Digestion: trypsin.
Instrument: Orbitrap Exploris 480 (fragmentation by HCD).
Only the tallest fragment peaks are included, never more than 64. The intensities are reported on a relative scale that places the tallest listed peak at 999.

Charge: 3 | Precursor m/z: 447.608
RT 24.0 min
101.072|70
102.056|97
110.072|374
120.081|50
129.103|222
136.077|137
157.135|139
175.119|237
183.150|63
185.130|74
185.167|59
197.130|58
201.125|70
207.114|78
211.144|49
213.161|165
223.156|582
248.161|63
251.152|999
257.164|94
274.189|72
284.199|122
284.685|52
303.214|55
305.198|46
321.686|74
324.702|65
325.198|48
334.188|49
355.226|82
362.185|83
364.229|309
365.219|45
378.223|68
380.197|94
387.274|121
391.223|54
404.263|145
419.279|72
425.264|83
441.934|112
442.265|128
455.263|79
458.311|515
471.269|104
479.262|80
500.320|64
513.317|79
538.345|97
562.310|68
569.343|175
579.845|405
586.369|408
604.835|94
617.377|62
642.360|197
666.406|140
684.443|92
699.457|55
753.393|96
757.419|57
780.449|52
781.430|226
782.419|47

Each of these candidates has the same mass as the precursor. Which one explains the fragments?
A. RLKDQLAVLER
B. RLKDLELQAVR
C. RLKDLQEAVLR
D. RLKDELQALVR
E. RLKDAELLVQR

The answer is D. Counting the matched b and y ions gives 3 for A, 6 for B, 5 for C, 11 for D and 3 for E.

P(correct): 0.99
Marked peaks:
y_4+ 458.31
y_5+ 586.37
y_1+ 175.12
b_5+ 642.36
y_5-NH3+ 569.34
precursor-NH3+++ isotope 442.27
ALV internal 284.20
y_3+ 387.27
precursor-NH3+++ 441.93
E immonium 102.06
b_4++ 257.16
b_4+ 513.32
b_5++ 321.69
y_2+ 274.19
Q immonium 101.07
b_6++ 378.22
b_4-H2O++ 248.16
y_6+ 699.46
Probable second peptide in the scan: HIEVTDALKDYVTKR (4+, m/z 447.75): b_2+ 251.15, y_2+ 303.21, b_3+ 380.20, y_3+ 404.26, b_4+ 479.26, y_6+ 781.43